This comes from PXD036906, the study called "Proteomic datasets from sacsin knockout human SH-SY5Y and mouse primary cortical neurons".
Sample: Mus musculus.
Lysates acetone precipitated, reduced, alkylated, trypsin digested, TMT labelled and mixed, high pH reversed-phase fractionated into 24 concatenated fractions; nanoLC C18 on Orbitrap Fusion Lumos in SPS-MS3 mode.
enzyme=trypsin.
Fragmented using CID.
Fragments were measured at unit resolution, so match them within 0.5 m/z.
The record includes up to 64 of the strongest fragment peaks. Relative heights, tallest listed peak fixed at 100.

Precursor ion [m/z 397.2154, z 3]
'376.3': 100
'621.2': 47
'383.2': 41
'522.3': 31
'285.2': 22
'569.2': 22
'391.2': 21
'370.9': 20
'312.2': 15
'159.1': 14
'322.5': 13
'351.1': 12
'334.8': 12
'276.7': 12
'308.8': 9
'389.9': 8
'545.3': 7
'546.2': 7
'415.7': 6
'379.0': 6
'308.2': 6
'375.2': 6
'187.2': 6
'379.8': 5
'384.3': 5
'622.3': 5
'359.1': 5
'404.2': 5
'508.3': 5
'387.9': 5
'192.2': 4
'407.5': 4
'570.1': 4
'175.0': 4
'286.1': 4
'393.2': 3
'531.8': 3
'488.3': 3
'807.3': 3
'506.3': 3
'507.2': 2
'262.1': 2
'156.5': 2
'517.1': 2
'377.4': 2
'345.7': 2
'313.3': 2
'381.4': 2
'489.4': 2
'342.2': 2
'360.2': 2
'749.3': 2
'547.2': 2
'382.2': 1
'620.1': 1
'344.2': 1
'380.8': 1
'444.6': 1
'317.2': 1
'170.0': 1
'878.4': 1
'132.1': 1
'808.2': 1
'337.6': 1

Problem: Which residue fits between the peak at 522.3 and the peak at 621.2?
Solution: The match is valine (V): gap 98.9, residue mass 99.1.

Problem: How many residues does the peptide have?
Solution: Residue count: 7.

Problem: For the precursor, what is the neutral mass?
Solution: The expression (m/z − 1.00728) × 3 evaluates to 1188.624 Da.

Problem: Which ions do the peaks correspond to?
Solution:
* 159.1 = immonium W
* 175.0 = y_1
* 192.2 = y_3++
* 285.2 = y_4++
* 312.2 = y_2
* 334.8 = y_5++
* 383.2 = y_3
* 384.3 = y_3 13C
* 393.2 = b_1
* 404.2 = b_4++
* 508.3 = b_6++
* 522.3 = b_2
* 569.2 = y_4
* 570.1 = y_4 13C
* 621.2 = b_3
* 622.3 = b_3 13C

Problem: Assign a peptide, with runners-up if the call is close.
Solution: [+229.1629]-YEVWAHR
P(correct): 99%

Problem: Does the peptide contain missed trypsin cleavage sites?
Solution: Missed sites: 0.

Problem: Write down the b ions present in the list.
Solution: b1, b2, b3, b4 and b6.

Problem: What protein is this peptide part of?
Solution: Alpha-mannosidase 2C1 (Man2c1, Q91W89), residues 847 to 853.